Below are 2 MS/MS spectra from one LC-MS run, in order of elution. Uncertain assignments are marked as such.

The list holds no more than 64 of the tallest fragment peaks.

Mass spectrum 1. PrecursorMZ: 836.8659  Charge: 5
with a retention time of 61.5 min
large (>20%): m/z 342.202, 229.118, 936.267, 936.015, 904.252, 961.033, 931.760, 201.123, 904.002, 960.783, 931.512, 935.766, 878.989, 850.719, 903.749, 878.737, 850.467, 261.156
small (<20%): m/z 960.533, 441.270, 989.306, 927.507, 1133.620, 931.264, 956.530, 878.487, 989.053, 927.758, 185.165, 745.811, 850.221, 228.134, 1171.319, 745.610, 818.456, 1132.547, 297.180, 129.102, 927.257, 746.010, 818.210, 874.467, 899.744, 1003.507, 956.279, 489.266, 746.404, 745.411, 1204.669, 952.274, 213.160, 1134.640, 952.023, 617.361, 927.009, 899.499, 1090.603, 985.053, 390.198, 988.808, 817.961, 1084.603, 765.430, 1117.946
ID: DLLVQTLENSGVLNRIKAELRAAVFLALEEQEKVENK 0.90
Mods: none | Mass error: +0.7 ppm
Fragment annotation: 261.156 is y2; 390.198 is y3; 489.266 is y4; 617.361 is y5; 746.404 is y6; 874.467 is y7; 1003.507 is y8; 1132.547 is y9; 1204.669 is y32+++; 229.118 is b2; 342.202 is b3; 441.270 is b4; 129.102 is y1-H2O; 201.123 is a2

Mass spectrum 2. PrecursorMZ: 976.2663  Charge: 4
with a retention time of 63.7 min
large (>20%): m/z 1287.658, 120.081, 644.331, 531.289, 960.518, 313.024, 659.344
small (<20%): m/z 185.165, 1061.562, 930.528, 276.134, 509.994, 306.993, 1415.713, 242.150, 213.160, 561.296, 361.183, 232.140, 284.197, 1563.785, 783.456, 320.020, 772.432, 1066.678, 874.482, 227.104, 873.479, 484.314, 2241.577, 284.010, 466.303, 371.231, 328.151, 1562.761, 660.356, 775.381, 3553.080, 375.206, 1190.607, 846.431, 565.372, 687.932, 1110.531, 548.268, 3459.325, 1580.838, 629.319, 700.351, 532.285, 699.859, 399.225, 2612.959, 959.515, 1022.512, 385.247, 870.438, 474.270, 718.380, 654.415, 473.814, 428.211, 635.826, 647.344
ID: LVASLVAEFLQFFNLDFTLAVFQPETSTLQGLEGR via the M+1 peak 0.60; LVASLVAEFLQ(deam)FFNLDFTLAVFQPETSTLQGLEGR 0.15; LVASLVAEFLQFFN(deam)LDFTLAVFQPETSTLQGLEGR 0.10
Fragment annotation (first sequence): 232.140 is y2; 361.183 is y3; 474.270 is y4; 531.289 is y5; 659.344 is y6; 772.432 is y7; 873.479 is y8; 960.518 is y9; 1061.562 is y10; 1190.607 is y11; 1287.658 is y12; 644.331 is y12++; 1415.713 is y13; 213.160 is b2; 284.197 is b3; 371.231 is b4; 484.314 is b5; 654.415 is b7; 783.456 is b8; 930.528 is b9; 635.826 is y12-NH3++; 466.303 is b5-H2O; 565.372 is b6-H2O; 185.165 is a2; 227.104 is int(PE); 242.150 is int(LQ); 276.134 is int(QF); 328.151 is int(PET); 375.206 is int(FNL); 385.247 is int(TLAV); 428.211 is int(QGLE); 629.319 is int(PETSTL); 120.081 is F immonium; 874.482 is y8 isotope

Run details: Sample: Homo sapiens. For digestion, trypsin was used. Ion dissociation was performed by HCD.